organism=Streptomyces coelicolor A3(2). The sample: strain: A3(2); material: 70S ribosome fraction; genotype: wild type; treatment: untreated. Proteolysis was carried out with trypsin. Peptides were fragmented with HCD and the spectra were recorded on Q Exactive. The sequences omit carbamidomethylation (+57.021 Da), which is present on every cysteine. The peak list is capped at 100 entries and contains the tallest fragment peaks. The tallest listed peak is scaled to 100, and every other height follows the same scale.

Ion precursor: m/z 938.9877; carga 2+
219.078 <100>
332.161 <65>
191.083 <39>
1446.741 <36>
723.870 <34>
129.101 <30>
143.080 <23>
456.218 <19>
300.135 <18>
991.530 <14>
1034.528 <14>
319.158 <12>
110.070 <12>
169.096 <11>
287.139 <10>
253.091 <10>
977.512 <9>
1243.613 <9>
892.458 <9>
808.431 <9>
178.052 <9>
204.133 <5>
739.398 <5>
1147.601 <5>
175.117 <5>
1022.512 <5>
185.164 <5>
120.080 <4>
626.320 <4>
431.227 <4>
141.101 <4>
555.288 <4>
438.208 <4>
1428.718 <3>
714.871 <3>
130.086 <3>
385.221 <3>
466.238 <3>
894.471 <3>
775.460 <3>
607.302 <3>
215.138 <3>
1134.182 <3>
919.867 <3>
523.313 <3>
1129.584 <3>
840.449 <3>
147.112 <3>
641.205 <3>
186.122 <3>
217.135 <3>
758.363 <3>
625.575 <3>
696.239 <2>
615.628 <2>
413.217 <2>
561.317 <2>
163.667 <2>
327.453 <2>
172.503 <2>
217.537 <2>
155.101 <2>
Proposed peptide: SMIVPAMLGHTIAVHN[+0.9840]GK
Estimated probability: 99%
Elemental formula: C82H137N23O23S2; Calculated monoisotopic mass: 1875.9699 Da; Error: -4.8 ppm; Explained intensity: 75%; Bond coverage: 14 of 17; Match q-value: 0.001; Source protein: Small ribosomal subunit protein uS19 (rpsS, Q9L0D6); Organism: Streptomyces coelicolor; Measured neutral mass: 1875.961 Da
Ion assignments: immonium H (110.070), y1-H2O+ (129.101), y1-NH3+ (130.086), internal PA-CO (141.101), y1+ (147.112), internal PA (169.096), y2-H2O+ (186.122), a2+ (191.083), y2+ (204.133), internal TI (215.138), b2+ (219.078), internal HN[+0.9840] (253.091), internal PAM (300.135), y3+ (319.158), b3+ (332.161), b4-H2O+ (413.217), b4+ (431.227), y4-H2O+ (438.208), y4+ (456.218), y5+ (555.288), y6+ (626.320), y14-H2O++ (714.871), y14++ (723.870), y7+ (739.398), y8+ (840.449), y9+ (977.512), y10+ (1034.528), y11+ (1147.601), y14-H2O+ (1428.718), y14+ (1446.741)